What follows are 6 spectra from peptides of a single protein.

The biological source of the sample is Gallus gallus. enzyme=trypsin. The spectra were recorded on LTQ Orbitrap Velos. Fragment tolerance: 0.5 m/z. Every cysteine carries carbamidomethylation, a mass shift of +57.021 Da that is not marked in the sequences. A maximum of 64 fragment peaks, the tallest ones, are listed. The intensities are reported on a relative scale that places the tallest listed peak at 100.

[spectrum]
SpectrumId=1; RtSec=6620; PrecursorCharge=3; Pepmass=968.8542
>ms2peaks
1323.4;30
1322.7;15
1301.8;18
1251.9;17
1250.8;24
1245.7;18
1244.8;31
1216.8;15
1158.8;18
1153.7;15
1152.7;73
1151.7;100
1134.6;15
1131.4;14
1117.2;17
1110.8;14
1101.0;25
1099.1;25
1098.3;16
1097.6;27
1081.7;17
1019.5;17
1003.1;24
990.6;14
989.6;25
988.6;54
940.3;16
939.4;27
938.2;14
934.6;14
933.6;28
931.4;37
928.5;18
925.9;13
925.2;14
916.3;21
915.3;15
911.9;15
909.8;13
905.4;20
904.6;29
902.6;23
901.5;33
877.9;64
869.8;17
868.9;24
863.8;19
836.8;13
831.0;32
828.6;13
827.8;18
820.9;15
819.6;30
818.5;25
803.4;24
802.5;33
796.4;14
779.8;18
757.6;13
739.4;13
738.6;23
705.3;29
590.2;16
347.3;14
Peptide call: YPPKTSLNPVFGPQQVYGLIDGSVSIK
Estimated confidence: firm
Fragment matches: 347.3 [y(3)], 705.3 [y(7)], 802.5 [y(15)++], 818.5 [y(8)], 831.0 [y(16)++], 877.9 [b(16)++], 901.5 [b(8)], 902.6 [b(8) iso1], 904.6 [y(17)++], 931.4 [y(9)], 988.6 [y(10)], 989.6 [y(10) iso1], 1097.6 [b(10)], 1134.6 [y(11)-NH3], 1151.7 [y(11)], 1152.7 [y(11) iso1], 1244.8 [b(11)], 1245.7 [b(11) iso1], 1250.8 [y(12)], 1251.9 [y(12) iso1], 1301.8 [b(12)], 1322.7 [y(25)++], 1323.4 [b(25)++]

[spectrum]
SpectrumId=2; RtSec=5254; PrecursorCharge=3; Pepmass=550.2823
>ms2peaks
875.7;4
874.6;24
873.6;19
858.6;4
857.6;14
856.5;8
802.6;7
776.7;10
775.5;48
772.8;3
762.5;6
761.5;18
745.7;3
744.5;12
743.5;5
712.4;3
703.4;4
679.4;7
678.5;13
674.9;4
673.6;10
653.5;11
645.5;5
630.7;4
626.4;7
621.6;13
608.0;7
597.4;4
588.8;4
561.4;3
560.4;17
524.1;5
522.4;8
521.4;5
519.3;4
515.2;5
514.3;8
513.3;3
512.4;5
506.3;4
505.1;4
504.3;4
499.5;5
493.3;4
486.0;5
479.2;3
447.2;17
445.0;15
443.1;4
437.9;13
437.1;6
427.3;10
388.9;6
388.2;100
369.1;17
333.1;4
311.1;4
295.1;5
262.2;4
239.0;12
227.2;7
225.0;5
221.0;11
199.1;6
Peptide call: IIDNTGFLPGPYEGR
Estimated confidence: firm
Fragment matches: 227.2 [b(2)], 388.2 [y(7)++], 437.9 [b(8)++], 445.0 [y(8)++], 621.6 [y(5)], 678.5 [y(6)], 679.4 [y(6) iso1], 761.5 [b(7)], 762.5 [b(7) iso1], 775.5 [y(7)], 776.7 [y(7) iso1], 874.6 [b(8)], 875.7 [b(8) iso1]

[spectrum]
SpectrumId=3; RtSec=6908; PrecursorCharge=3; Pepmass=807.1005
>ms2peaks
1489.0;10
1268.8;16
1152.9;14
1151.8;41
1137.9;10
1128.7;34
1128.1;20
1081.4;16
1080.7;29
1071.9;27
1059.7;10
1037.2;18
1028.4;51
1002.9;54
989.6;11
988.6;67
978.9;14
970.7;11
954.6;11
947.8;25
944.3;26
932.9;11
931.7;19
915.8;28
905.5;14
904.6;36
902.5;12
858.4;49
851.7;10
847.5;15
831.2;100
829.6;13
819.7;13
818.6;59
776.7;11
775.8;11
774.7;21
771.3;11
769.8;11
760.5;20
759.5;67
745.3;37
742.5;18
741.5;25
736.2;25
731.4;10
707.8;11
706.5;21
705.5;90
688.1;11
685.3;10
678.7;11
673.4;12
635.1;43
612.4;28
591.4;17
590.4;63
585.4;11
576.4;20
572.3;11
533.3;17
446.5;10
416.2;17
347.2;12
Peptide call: TSLNPVFGPQQVYGLIDGSVSIK
Estimated confidence: firm
Fragment matches: 347.2 [y(3)], 416.2 [b(4)], 446.5 [y(4)], 533.3 [y(5)], 576.4 [y(11)++ or b(11)-H2O++], 585.4 [b(11)++], 590.4 [y(6)], 591.4 [y(6) iso1], 612.4 [b(6)], 635.1 [b(12)++], 705.5 [y(7)], 706.5 [y(7) iso1], 736.2 [b(14)-H2O++], 741.5 [b(7)-H2O], 745.3 [b(14)++], 759.5 [b(7)], 760.5 [b(7) iso1], 818.6 [y(8)], 819.7 [y(8) iso1], 831.2 [y(16)++], 858.4 [b(16)++], 904.6 [y(17)++], 915.8 [b(17)++], 931.7 [y(9)], 944.3 [b(18)++], 970.7 [y(10)-H2O], 988.6 [y(10)], 989.6 [y(10) iso1], 1002.9 [y(19)++], 1028.4 [b(20)-H2O++], 1037.2 [b(20)++], 1059.7 [y(20)++], 1071.9 [b(21)-H2O++], 1080.7 [b(21)++], 1151.8 [y(11)], 1152.9 [y(11) iso1], 1268.8 [b(12)], 1489.0 [b(14) or y(14)-H2O]

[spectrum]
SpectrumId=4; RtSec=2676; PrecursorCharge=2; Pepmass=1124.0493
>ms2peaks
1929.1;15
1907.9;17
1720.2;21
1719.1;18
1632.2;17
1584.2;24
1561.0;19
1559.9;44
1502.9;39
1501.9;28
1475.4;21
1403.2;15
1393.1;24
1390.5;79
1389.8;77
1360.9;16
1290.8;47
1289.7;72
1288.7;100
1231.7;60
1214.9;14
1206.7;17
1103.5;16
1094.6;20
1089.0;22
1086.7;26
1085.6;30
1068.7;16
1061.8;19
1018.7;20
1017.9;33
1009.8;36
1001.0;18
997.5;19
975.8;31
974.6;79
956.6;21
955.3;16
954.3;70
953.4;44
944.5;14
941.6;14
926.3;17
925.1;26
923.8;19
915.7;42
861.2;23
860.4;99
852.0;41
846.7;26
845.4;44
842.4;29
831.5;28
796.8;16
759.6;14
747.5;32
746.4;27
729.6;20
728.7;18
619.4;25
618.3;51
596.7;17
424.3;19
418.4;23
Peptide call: IVEGECGLTGKEEVQAEVGSR
Estimated confidence: firm
Fragment matches: 418.4 [y(4)], 618.3 [y(6)], 619.4 [y(6) iso1], 746.4 [y(7)], 845.4 [y(8)], 860.4 [y(16)++], 915.7 [b(17)++], 925.1 [y(17)++], 941.6 [b(9)-H2O], 944.5 [y(18)-H2O++], 953.4 [y(18)++], 974.6 [y(9)], 1017.9 [y(19)++], 1103.5 [y(10)], 1231.7 [y(11)], 1288.7 [y(12)], 1289.7 [y(12) iso1], 1389.8 [y(13)], 1501.9 [b(14)], 1502.9 [y(14)], 1559.9 [y(15)], 1561.0 [y(15) iso1]

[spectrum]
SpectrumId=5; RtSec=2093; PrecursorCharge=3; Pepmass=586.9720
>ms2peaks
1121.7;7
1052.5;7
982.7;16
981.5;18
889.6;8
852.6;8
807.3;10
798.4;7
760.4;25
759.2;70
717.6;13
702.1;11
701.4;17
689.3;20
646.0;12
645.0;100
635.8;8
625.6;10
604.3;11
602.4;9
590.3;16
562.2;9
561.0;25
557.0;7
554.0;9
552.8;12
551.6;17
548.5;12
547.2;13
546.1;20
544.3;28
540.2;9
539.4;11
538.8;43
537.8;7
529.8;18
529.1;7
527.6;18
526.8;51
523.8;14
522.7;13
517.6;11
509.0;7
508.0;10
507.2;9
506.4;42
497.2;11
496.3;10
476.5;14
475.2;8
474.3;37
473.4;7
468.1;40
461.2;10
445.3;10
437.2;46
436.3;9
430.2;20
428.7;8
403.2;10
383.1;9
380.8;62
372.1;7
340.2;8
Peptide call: ELDLHVYEGTKAAQGK
Estimated confidence: firm
Fragment matches: 340.2 [b(3)-H2O], 380.8 [y(8)++], 403.2 [y(4)], 445.3 [y(9)++], 468.1 [y(13)+++], 474.3 [y(5)], 475.2 [y(5) iso1], 506.4 [y(14)+++], 526.8 [y(10)++], 529.1 [b(9)++], 544.3 [y(15)+++], 590.3 [b(5)-H2O], 602.4 [y(6)], 635.8 [y(12)-H2O++], 645.0 [y(12)++], 689.3 [b(6)-H2O], 701.4 [y(13)++], 759.2 [y(14)++], 889.6 [y(9)], 981.5 [b(8)-H2O], 1052.5 [y(10)]

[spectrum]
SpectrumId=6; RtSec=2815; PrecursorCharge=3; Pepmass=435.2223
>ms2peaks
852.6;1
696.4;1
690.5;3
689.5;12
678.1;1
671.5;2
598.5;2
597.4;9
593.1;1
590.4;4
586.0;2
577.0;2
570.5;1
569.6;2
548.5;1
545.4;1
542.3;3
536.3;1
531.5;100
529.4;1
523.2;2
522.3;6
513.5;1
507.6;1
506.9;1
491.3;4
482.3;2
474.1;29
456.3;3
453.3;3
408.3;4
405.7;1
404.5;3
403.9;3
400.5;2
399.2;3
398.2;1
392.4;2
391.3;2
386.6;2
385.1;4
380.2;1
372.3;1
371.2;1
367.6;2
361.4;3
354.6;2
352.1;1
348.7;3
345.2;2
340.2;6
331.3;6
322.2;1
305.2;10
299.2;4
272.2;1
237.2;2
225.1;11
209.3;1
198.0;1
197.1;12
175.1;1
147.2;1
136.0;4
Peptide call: ELDLHVYEGTK
Estimated confidence: good
Fragment matches: 136.0 [Imm-Y], 225.1 [b(2)-H2O], 299.2 [y(5)++], 305.2 [y(3)], 345.2 [b(6)-H2O++], 408.3 [y(7)-H2O++], 453.3 [b(4)-H2O], 474.1 [y(8)++], 491.3 [b(8)-H2O++], 522.3 [y(9)-H2O++], 531.5 [y(9)++], 597.4 [y(5)], 598.5 [y(5) iso1], 689.5 [b(6)-H2O], 690.5 [b(6)-H2O iso1]

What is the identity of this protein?
Polymeric immunoglobulin receptor (PIGR, A0A8V1ACV0).

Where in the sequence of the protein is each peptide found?
YPPKTSLNPVFGPQQVYGLIDGSVSIK (35-61), TSLNPVFGPQQVYGLIDGSVSIK (39-61), ELDLHVYEGTK (253-263), ELDLHVYEGTKAAQGK (253-268), IIDNTGFLPGPYEGR (307-321), IVEGECGLTGKEEVQAEVGSR (366-386).

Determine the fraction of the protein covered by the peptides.
Residue count: 79 covered of 661 total (12%).